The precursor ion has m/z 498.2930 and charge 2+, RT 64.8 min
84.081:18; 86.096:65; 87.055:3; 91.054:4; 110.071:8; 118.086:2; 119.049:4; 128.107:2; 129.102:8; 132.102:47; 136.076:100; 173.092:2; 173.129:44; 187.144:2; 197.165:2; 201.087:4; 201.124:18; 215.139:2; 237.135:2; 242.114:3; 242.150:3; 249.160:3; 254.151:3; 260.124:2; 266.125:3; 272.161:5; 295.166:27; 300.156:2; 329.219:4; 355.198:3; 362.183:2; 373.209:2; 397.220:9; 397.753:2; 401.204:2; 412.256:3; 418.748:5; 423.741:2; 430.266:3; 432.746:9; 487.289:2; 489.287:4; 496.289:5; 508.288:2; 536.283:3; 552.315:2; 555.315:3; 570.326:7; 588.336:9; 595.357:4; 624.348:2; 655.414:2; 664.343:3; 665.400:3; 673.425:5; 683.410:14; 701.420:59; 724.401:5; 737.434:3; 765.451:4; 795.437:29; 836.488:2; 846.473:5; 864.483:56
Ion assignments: y1+ (132.102), y2+ (295.166), b3+ (329.219), b4+ (430.266), b5+ (487.289), b6+ (588.336), b7+ (701.420), b8+ (864.483), b8++ (432.746), b4-H2O+ (412.256), b6-H2O+ (570.326), b7-H2O+ (683.410), b8-H2O+ (846.473), b8-H2O++ (423.741), a7+ (673.425), a8+ (836.488), prec-H2O++ (489.287), LT-CO internal (187.144), LT internal (215.139), TGT-H2O internal (242.114), TGT internal (260.124), LTGT internal (373.209), K-NH3 immonium (84.081), L/I immonium (86.096), Y immonium (136.076)
Peptide: KSLTGTLYL - firm
Modified residues: none
Elemental formula: C46H78N10O14
Precursor error: +1.6 ppm
Intensity explained: 68%
Organism: Homo sapiens
Precursor neutral mass: 994.571 Da
Probably mixed in: SIAEVVHQL, 2+, precursor 498.28. Ions: b2+ (201.124), b3+ (272.161), y3+ (397.220), b4+ (401.204), y4+ (496.289), y5+ (595.357), y6+ (724.401), y7+ (795.437)

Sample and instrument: Sample source (organism): Homo sapiens. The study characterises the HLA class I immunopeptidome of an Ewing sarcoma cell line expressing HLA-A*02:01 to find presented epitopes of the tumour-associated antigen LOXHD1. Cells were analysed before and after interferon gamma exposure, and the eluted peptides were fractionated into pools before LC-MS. A protease was not used on the sample before the peptides were measured. Instrument: Orbitrap Fusion, HCD.